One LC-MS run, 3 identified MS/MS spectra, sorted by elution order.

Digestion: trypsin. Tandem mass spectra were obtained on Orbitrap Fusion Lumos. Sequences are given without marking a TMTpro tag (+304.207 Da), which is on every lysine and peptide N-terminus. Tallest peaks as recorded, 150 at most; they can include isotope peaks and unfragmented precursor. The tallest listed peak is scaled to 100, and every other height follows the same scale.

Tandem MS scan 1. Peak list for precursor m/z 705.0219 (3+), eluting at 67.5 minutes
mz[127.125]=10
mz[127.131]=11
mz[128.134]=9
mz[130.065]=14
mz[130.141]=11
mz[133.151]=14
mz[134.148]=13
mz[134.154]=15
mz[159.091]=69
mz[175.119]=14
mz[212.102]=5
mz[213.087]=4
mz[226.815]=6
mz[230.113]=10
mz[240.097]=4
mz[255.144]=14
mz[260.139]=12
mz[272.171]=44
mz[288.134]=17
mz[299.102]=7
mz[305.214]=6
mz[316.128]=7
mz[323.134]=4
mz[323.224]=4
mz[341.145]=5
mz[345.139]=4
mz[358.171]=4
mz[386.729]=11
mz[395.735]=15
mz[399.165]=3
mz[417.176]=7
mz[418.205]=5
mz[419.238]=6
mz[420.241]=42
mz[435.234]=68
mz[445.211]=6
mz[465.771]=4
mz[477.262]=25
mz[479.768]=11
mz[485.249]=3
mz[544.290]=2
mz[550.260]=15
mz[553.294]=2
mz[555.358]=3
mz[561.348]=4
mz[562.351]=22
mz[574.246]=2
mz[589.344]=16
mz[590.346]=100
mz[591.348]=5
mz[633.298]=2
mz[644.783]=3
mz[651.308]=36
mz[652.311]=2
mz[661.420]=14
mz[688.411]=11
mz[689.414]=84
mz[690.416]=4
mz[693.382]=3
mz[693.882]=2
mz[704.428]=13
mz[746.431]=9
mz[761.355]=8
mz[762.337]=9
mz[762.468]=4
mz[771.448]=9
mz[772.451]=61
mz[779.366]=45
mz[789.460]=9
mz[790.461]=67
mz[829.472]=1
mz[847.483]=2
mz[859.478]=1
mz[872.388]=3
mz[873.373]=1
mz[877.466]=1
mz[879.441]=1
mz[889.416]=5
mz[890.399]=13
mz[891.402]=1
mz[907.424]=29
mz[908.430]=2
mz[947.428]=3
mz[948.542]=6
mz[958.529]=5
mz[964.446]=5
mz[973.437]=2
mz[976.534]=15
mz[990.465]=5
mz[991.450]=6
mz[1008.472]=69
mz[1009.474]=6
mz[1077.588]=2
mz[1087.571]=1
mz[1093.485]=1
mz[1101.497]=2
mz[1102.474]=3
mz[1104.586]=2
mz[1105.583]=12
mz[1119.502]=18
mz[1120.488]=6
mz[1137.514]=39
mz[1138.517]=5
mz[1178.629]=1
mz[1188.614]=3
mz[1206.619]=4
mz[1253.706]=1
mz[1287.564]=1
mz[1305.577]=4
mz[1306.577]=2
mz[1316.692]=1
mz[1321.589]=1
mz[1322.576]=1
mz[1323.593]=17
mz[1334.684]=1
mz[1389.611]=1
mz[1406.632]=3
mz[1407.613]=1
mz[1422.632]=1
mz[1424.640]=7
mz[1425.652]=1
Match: N(deam)GLVTWETQQTDYPR
Match confidence: very high
Runners-up: none
What each peak is: 127.13 = reporter, 127.13 = reporter, 128.13 = reporter, 130.14 = reporter, 133.15 = reporter, 134.15 = reporter, 134.15 = reporter, 159.09 = immonium W, 175.12 = y1, 212.10 = internal TQ-H2O, 230.11 = internal TQ, 255.14 = y2-NH3, 260.14 = internal TW-CO, 272.17 = y2, 288.13 = internal TW, 305.21 = cleaved tag, 316.13 = internal WE, 345.14 = internal QTD, 358.17 = internal TQQ, 399.17 = internal TWE-H2O, 417.18 = internal TWE, 418.21 = y3-NH3, 420.24 = b1, 435.23 = y3, 445.21 = y7-H2O(2+), 477.26 = b2, 550.26 = y4, 562.35 = a3, 590.35 = b3, 591.35 = b3 isotope, 633.30 = y5-H2O, 651.31 = y5, 652.31 = y5 isotope, 661.42 = a4, 689.41 = b4, 690.42 = b4 isotope, 761.36 = y6-H2O, 762.34 = y6-NH3, 762.47 = a5, 772.45 = b5-H2O, 779.37 = y6, 790.46 = b5, 889.42 = y7-H2O, 890.40 = y7-NH3, 891.40 = y7-NH3 isotope, 907.42 = y7, 908.43 = y7 isotope, 948.54 = a6, 958.53 = b6-H2O, 976.53 = b6, 990.47 = y8-H2O, 991.45 = y8-NH3, 1008.47 = y8, 1009.47 = y8 isotope, 1077.59 = a7, 1087.57 = b7-H2O, 1105.58 = b7, 1119.50 = y9-H2O, 1120.49 = y9-NH3, 1137.51 = y9, 1138.52 = y9 isotope, 1178.63 = a8, 1188.61 = b8-H2O, 1206.62 = b8, 1305.58 = y10-H2O, 1306.58 = y10-H2O isotope, 1323.59 = y10, 1334.68 = b9, 1406.63 = y11-H2O, 1407.61 = y11-NH3, 1424.64 = y11, 1425.65 = y11 isotope

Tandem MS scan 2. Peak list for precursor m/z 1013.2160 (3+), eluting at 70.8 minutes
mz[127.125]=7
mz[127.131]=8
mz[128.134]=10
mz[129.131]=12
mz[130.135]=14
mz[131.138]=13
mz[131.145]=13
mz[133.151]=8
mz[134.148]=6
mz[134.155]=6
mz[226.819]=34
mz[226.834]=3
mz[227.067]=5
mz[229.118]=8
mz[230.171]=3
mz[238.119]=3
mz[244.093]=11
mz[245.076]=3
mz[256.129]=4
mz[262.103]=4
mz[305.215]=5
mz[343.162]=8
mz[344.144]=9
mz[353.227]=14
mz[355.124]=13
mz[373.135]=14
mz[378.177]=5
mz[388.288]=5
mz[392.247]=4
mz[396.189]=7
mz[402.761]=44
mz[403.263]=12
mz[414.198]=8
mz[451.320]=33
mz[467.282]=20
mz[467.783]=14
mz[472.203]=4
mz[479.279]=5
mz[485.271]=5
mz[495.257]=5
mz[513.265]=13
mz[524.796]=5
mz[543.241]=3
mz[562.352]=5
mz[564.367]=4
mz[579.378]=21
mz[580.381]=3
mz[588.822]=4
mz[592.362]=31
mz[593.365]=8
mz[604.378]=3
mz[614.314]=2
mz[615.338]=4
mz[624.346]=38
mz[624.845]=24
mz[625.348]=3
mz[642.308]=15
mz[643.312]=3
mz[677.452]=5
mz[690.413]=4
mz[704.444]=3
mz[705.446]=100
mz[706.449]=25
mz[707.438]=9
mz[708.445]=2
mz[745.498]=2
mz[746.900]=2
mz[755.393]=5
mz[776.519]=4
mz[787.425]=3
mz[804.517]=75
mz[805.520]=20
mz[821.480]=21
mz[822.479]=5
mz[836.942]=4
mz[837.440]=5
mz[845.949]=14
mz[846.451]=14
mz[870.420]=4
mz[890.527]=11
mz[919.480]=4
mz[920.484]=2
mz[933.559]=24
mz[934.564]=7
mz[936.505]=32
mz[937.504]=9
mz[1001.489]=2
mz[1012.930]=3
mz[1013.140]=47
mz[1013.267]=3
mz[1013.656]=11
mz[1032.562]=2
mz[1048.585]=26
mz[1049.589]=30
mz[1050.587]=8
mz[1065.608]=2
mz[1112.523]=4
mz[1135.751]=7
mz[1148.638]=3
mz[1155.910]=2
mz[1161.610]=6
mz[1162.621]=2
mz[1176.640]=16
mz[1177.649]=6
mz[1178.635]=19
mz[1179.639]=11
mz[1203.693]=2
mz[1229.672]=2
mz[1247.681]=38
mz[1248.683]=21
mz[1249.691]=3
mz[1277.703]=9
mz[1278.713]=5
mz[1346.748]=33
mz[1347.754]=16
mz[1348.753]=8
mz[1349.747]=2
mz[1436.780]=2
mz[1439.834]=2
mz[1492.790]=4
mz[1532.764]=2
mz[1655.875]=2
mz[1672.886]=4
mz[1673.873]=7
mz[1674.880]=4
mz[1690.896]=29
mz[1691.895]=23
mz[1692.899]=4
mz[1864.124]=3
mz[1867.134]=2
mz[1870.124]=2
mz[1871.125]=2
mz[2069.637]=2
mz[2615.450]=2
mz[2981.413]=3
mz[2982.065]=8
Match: SSLLVEDQAVPTGSAVEIDNQQK isolated at M+1
Match confidence: very high
Runners-up: none
What each peak is: 127.13 = reporter, 127.13 = reporter, 128.13 = reporter, 129.13 = reporter, 130.14 = reporter, 131.14 = reporter, 131.15 = reporter, 133.15 = reporter, 134.15 = reporter, 134.16 = reporter, 227.07 = internal ED-H2O, 229.12 = internal VE, 238.12 = internal PTG-H2O, 244.09 = internal DQ, 245.08 = internal ED, 256.13 = internal PTG, 305.22 = cleaved tag, 343.16 = internal IDN, 344.14 = internal VED, 355.12 = internal EDQ-H2O, 373.14 = internal EDQ, 392.25 = b1, 414.20 = internal DQAV, 451.32 = y1, 472.20 = internal VEDQ, 479.28 = b2, 513.27 = internal PTGSAV, 562.35 = y2-NH3, 564.37 = a3, 579.38 = y2, 580.38 = y2 isotope, 592.36 = b3, 593.37 = b3 isotope, 677.45 = a4, 690.41 = y3-NH3, 705.45 = b4, 706.45 = b4 isotope, 707.44 = y3, 708.45 = y3 isotope, 746.90 = y11(2+), 776.52 = a5, 804.52 = b5, 805.52 = b5 isotope, 821.48 = y4, 822.48 = y4 isotope, 836.94 = y13-H2O(2+), 837.44 = y13-NH3(2+), 845.95 = y13(2+), 846.45 = y13(2+) isotope, 919.48 = y5-NH3, 920.48 = y5-NH3 isotope, 933.56 = b6, 934.56 = b6 isotope, 936.51 = y5, 937.50 = y5 isotope, 1032.56 = y6-NH3, 1048.59 = b7, 1049.59 = y6, 1050.59 = y6 isotope, 1161.61 = y7-NH3, 1162.62 = y7-NH3 isotope, 1176.64 = b8, 1177.65 = b8 isotope, 1178.64 = y7, 1179.64 = y7 isotope, 1229.67 = b9-H2O, 1247.68 = b9, 1248.68 = b9 isotope, 1249.69 = b9 2nd isotope, 1277.70 = y8, 1278.71 = y8 isotope, 1346.75 = b10, 1347.75 = b10 isotope, 1348.75 = b10 2nd isotope, 1349.75 = b10 3rd isotope, 1492.79 = y11, 1672.89 = y13-H2O, 1673.87 = y13-NH3, 1674.88 = y13-NH3 isotope, 1690.90 = y13, 1691.90 = y13 isotope, 1692.90 = y13 2nd isotope

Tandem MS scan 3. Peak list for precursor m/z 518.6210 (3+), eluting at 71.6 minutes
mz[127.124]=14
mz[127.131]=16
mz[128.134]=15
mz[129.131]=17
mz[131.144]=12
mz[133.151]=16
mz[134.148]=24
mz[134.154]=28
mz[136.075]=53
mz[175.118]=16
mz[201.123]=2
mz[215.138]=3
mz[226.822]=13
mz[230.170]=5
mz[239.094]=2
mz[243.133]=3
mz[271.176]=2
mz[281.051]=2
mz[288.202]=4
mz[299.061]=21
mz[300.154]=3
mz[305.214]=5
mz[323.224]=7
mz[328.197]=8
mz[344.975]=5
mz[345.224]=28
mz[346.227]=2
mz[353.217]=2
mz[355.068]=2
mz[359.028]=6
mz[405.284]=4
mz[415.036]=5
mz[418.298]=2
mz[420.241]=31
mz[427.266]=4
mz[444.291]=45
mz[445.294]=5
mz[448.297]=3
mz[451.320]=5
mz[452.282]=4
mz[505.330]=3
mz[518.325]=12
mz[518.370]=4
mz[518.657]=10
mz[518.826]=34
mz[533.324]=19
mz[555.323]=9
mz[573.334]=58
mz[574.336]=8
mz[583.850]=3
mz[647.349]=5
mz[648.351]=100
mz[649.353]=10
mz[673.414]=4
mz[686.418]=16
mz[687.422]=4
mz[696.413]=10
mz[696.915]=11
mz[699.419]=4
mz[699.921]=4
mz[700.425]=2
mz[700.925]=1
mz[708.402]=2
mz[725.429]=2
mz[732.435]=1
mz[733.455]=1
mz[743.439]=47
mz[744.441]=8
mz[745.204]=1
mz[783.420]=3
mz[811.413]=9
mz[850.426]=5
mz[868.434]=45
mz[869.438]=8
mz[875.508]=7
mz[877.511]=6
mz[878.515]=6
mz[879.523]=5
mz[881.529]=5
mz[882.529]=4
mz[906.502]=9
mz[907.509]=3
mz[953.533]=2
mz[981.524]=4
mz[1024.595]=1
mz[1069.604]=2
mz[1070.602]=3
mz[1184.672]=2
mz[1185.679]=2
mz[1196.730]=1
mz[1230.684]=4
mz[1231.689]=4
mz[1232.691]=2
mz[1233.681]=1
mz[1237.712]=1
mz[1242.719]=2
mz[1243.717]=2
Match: DIDYGLEVGIR
Match confidence: very high
Runners-up: none
What each peak is: 127.12 = reporter, 127.13 = reporter, 128.13 = reporter, 129.13 = reporter, 131.14 = reporter, 133.15 = reporter, 134.15 = reporter, 134.15 = reporter, 136.08 = immonium Y, 175.12 = y1, 215.14 = internal LE-CO, 243.13 = internal LE, 271.18 = y2-NH3, 288.20 = y2, 300.15 = internal GLE, 305.21 = cleaved tag, 328.20 = y3-NH3, 345.22 = y3, 346.23 = y3 isotope, 420.24 = b1, 427.27 = y4-NH3, 444.29 = y4, 445.29 = y4 isotope, 505.33 = a2, 533.32 = b2, 555.32 = y5-H2O, 573.33 = y5, 574.34 = y5 isotope, 648.35 = b3, 649.35 = b3 isotope, 686.42 = y6, 687.42 = y6 isotope, 725.43 = y7-H2O, 743.44 = y7, 744.44 = y7 isotope, 783.42 = a4, 811.41 = b4, 850.43 = b5-H2O, 868.43 = b5, 869.44 = b5 isotope, 906.50 = y8, 907.51 = y8 isotope, 981.52 = b6